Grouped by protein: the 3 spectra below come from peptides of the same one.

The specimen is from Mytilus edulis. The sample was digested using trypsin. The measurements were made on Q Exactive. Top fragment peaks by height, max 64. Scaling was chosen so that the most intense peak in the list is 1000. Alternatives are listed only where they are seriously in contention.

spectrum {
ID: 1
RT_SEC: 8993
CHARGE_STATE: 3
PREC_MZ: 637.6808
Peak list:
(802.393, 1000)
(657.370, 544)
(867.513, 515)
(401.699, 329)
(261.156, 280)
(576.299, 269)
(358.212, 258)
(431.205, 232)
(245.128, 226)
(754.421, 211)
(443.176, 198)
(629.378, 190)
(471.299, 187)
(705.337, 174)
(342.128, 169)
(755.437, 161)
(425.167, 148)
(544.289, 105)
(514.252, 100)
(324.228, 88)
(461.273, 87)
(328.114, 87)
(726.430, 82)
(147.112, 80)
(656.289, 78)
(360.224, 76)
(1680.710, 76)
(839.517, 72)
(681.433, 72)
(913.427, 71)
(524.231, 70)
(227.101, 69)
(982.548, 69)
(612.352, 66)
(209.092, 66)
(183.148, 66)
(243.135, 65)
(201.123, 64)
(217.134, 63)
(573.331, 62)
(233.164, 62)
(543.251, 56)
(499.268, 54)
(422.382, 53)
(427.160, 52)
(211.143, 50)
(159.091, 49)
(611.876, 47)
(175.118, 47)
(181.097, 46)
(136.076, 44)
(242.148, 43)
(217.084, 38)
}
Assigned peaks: 147.112 [y1] | 261.156 [y2] | 360.224 [y3] | 461.273 [y4] | 576.299 [y5] | 705.337 [y6] | 802.393 [y7] | 401.699 [y7 2+] | 431.205 [b3] | 544.289 [b4] | 657.370 [b5] | 754.421 [b6] | 867.513 [b7] | 913.427 [y8-H2O] | 514.252 [y9-NH3 2+] | 629.378 [a5] | 726.430 [a6] | 839.517 [a7] | 183.148 [int LP-CO] | 201.123 [int TV] | 209.092 [int EP-H2O] | 211.143 [int LP] | 217.134 [int PF-CO] | 227.101 [int EP] | 243.135 [int LE] | 245.128 [int PF] | 324.228 [int ILP] | 342.128 [int PED] | 358.212 [int PFI] | 443.176 [int PEDT] | 656.289 [int PEDTVN] | 681.433 [int PFILPI] | 159.091 [imm(W)]
Interpretation: WPFILPILEPEDTVNK
Match confidence: high

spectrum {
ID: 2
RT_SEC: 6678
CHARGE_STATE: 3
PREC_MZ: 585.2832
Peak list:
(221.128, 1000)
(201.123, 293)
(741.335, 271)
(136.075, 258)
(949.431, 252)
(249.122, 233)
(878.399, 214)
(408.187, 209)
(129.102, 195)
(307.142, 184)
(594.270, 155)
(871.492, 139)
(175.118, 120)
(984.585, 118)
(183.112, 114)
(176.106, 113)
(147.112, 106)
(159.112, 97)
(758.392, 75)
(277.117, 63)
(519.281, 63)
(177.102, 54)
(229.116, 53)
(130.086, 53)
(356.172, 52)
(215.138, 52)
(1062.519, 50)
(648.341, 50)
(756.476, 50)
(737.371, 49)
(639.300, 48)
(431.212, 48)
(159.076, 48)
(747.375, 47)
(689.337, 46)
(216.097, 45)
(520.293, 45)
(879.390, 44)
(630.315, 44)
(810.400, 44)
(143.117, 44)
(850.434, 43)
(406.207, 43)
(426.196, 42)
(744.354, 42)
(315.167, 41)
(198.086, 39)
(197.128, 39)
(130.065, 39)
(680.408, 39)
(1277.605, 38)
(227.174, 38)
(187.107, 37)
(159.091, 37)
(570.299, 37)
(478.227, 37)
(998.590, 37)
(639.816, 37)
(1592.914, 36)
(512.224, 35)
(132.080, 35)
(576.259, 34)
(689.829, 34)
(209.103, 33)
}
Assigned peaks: 147.112 [y1] | 307.142 [y2] | 408.187 [y3] | 594.270 [y4] | 741.335 [y5] | 878.399 [y6] | 949.431 [y7] | 1062.519 [y8] | 1277.605 [y10] | 639.300 [y10 2+] | 249.122 [b2] | 129.102 [y1-H2O] | 130.086 [y1-NH3] | 576.259 [y4-H2O] | 744.354 [y12-H2O 2+] | 221.128 [a2] | 197.128 [int TL-H2O] | 198.086 [int NT-H2O] | 201.123 [int EV-CO] | 209.103 [int AH] | 215.138 [int TL] | 216.097 [int NT] | 229.116 [int EV] | 277.117 [int FE] | 315.167 [int VNT] | 356.172 [int AHF] | 159.091 [imm(W)]
Interpretation: TFEVNTLAHFWTC[Carbamidomethyl]K
Match confidence: very high

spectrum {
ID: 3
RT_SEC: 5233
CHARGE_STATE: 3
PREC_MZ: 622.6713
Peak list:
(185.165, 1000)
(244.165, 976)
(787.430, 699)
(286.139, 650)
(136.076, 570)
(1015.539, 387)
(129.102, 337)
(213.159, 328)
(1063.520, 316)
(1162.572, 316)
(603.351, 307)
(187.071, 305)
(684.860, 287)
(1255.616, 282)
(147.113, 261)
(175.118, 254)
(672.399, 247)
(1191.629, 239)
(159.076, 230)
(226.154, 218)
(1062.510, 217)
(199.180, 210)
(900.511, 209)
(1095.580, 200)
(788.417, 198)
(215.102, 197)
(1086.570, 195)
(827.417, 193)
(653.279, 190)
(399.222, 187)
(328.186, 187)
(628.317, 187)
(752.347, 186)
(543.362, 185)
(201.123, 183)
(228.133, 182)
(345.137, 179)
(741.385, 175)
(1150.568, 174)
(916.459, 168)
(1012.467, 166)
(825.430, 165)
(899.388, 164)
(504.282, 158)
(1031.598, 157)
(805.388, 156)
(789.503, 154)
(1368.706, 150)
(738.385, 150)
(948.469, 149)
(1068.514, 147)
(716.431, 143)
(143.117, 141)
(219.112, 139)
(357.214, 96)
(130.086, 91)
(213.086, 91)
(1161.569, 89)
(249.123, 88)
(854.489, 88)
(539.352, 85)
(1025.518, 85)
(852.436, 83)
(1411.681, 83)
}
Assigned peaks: 147.113 [y1] | 244.165 [y2] | 504.282 [y4] | 603.351 [y5] | 716.431 [y6] | 1095.580 [y9] | 1255.616 [y10] | 628.317 [y10 2+] | 1368.706 [y11] | 684.860 [y11 2+] | 827.417 [y14 2+] | 213.159 [b2] | 328.186 [b3] | 399.222 [b4] | 1150.568 [b10] | 129.102 [y1-H2O] | 130.086 [y1-NH3] | 226.154 [y2-H2O] | 539.352 [y5-CH4SO] | 1031.598 [y9-CH4SO] | 1191.629 [y10-CH4SO] | 185.165 [a2] | 286.139 [int VDA]
Interpretation: IVDAVLC[Carbamidomethyl]NQHIVM[Oxidation]LPK
Match confidence: very high

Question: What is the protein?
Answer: Uncharacterized protein (MEDL_32230, A0A8S3SCU9).

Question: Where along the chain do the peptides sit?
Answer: TFEVNTLAHFWTCK (157-170), WPFILPILEPEDTVNK (249-264), IVDAVLCNQHIVMLPK (265-280).

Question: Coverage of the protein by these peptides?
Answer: Covered: 46 of 321 residues = 14%.